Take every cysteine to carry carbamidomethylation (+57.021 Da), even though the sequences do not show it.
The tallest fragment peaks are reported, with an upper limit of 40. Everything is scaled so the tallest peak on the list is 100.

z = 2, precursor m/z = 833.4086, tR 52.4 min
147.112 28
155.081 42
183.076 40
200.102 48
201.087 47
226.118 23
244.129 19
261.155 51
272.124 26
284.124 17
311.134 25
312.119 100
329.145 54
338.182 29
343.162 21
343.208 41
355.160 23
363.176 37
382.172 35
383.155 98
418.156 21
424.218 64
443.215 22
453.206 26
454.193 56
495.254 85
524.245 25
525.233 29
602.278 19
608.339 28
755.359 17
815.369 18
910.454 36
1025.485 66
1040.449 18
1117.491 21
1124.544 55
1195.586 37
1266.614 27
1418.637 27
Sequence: QAEAAAVDSNTLAYNK
Posterior probability: 99%
PTMs: none
Elemental formula: C70H112N20O27
Theoretical neutral mass: 1664.8006 Da
Mass error: +1.2 ppm
Backbone bonds with an ion: 12 of 15
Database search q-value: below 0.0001
Protein: Solute-binding protein family 3/N-terminal domain-containing protein (g.15022, A0A1B6EHE6)
Protein positions: 178-193
Precursor neutral mass: 1664.803 Da
Annotation: y1 (147.112); b2-NH3 (183.076); b2 (200.102); int AE (201.087); y2-NH3 (244.129); y2 (261.155); int AEA (272.124); b3-H2O (311.134); b3-NH3 (312.119); b3 (329.145); int AEAA (343.162); b4-H2O (382.172); b4-NH3 (383.155); int DSNT (418.156); y3 (424.218); b5-H2O (453.206); b5-NH3 (454.193); y4 (495.254); b6-H2O (524.245); b6-NH3 (525.233); y5 (608.339); y8 (910.454); y9 (1025.485); b11-H2O (1040.449); y10 (1124.544); y11 (1195.586); y12 (1266.614)

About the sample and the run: The proteins were cleaved with trypsin. Instrument used: Orbitrap Fusion Lumos.